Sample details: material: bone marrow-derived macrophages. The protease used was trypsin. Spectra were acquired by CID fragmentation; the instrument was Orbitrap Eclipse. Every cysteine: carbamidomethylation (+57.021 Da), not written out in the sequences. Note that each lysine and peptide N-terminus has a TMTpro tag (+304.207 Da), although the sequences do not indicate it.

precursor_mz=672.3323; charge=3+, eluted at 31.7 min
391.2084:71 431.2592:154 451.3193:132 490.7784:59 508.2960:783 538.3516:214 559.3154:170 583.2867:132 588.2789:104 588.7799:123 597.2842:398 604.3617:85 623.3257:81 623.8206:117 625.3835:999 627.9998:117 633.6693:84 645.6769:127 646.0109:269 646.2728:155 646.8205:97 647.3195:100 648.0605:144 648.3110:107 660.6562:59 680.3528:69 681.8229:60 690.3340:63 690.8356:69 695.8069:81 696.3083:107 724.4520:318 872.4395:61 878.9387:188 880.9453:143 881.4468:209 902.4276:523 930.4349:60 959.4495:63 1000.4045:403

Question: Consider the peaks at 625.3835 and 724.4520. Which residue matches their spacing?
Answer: Difference 99.0685, in line with valine (V) (residue mass 99.0684).

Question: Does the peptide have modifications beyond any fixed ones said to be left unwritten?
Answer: Yes - phosphorylation on S3.

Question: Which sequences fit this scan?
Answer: ANS(ph)GGGGDGPHVSSK, probability 0.99

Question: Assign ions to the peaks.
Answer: 391.2084 [internal GPHV]; 431.2592 [y5^2]; 451.3193 [y1]; 508.2960 [y7^2]; 538.3516 [y2]; 559.3154 [b3-H3PO4]; 597.2842 [b11-H3PO4^2]; 625.3835 [y3]; 646.2728 [b11^2]; 646.8205 [b12-H3PO4^2]; 647.3195 [b12-H3PO4^2+i]; 690.3340 [b13-H3PO4^2]; 690.8356 [b13-H3PO4^2+i]; 695.8069 [b12^2]; 696.3083 [b4-H2O]; 724.4520 [y4]; 902.4276 [b8-H3PO4]; 959.4495 [b9-H3PO4]; 1000.4045 [b8]